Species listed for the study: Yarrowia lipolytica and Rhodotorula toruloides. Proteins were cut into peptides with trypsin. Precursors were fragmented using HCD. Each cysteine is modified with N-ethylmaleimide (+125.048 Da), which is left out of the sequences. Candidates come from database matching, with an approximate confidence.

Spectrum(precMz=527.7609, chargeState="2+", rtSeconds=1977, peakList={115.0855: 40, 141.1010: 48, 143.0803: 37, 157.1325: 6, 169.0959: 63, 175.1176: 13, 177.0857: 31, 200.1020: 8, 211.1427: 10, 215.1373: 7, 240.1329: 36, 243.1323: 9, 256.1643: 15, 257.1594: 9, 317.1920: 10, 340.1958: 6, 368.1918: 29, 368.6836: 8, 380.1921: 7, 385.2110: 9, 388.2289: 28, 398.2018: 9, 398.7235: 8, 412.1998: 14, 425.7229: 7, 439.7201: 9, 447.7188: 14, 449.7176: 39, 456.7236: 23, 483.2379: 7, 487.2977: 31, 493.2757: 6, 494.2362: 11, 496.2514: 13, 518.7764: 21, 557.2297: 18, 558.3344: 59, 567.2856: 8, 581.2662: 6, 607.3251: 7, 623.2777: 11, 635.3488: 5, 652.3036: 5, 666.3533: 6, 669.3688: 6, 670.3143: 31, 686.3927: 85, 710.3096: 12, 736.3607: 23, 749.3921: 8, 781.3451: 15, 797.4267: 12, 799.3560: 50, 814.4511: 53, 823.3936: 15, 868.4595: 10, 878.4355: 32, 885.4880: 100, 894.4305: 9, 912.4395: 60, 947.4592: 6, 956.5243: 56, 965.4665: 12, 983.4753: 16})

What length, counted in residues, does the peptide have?
Residue count: 10.

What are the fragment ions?
mz,ion
115.0855,a2
143.0803,b2
177.0857,y2
256.1643,b3
380.1921,ELH internal
385.2110,b4
439.7201,b8^2
447.7188,y8-H2O^2
456.7236,y8^2
483.2379,b9^2
493.2757,LELH internal
494.2362,ELHN internal
557.2297,y5
635.3488,b6
652.3036,y6-H2O
670.3143,y6
749.3921,b7
781.3451,y7-H2O
799.3560,y7
878.4355,b8
894.4305,y8-H2O
912.4395,y8
947.4592,b9-H2O
965.4665,b9
983.4753,y9

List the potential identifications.
1) AALELHNESA	0.99

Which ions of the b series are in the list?
b2, b3, b4, b6, b7, b8 and b9.

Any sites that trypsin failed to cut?
Missed sites: 0.

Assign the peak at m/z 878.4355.
m/z 878.4355 is due to b8, that is, the first 8 residues (AALELHNE), charge 1+.